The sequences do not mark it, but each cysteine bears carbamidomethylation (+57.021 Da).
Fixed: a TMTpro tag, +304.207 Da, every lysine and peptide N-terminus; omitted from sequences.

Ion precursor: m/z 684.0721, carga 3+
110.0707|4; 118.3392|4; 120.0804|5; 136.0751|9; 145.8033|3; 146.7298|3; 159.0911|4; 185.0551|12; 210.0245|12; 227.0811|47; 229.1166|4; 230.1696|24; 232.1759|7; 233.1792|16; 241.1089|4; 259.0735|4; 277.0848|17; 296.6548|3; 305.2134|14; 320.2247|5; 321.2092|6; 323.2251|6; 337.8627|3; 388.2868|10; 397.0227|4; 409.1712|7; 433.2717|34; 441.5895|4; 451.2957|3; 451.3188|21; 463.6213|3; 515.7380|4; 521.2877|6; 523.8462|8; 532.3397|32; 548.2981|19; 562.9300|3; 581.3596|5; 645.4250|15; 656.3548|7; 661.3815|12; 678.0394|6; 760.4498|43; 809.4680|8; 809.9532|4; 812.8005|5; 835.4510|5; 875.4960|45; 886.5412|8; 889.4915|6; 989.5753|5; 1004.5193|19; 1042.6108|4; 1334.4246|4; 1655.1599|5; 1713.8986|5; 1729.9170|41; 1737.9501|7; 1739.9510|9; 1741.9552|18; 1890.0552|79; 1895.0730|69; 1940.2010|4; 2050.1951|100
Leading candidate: QDLVEDYKK [0.99]
Molecular formula: C74[13C]21H155N15[15N]6O27
Matched intensity: 33%
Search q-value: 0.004
Annotated peaks: 2050.1951 p; 760.4498 b4; 433.2717 b1; 451.3188 y1; 1004.5193 b6; 548.2981 b2; 305.2134 intact tag; 661.3815 b3; 136.0751 immonium Y; 809.4680 y8++; 523.8462 y3++; 889.4915 b5; 581.3596 y4++

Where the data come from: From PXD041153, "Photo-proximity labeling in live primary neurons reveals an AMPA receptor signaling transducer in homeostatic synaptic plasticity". Sample source (organism): Rattus norvegicus. Sample details: material: primary neurons. Digested with trypsin. Note that the instrument was Orbitrap Exploris 480. Where isotope peaks gave a fragment's charge, it was converted to its singly charged m/z.